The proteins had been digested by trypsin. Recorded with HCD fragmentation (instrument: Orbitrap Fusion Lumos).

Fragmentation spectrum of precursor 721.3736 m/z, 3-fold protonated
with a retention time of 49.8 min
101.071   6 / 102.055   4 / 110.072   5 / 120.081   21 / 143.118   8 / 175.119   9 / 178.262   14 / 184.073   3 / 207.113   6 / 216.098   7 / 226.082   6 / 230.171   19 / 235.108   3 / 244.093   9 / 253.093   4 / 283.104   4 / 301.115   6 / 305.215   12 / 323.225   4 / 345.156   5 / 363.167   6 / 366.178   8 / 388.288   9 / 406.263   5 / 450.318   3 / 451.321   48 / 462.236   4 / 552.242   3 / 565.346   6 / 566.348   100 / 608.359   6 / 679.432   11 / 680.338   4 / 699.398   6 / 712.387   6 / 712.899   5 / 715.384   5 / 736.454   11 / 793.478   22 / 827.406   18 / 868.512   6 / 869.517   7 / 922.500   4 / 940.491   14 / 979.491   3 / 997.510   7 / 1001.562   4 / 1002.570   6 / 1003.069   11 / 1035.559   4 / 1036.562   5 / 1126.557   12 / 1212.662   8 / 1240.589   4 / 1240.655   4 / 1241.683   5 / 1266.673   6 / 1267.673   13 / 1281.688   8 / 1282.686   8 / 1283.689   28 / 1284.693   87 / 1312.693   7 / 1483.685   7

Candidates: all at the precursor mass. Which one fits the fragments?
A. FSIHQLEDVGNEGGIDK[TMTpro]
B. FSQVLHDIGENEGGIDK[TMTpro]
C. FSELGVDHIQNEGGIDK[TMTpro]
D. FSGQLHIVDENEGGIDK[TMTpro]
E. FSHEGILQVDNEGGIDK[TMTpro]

Result: B, FSQVLHDIGENEGGIDK[TMTpro].

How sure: very high
Peak labels:
101.071  immonium Q
102.055  immonium E
110.072  immonium H
120.081  immonium F
207.113  a2+
216.098  int. SQ
226.082  int. EN-H2O
235.108  b2+
244.093  int. EN
253.093  int. HD
283.104  int. GEN-H2O
301.115  int. GEN
305.215  whole tag
345.156  b3-H2O+
363.167  b3+
366.178  int. LHD
451.321  y1+
462.236  b4+
566.348  y2+
679.432  y3+
736.454  y4+
793.478  y5+
827.406  b7+
940.491  b8+
997.510  b9+
1036.562  y7+
1126.557  b10+
1240.589  b11+
1483.685  b14+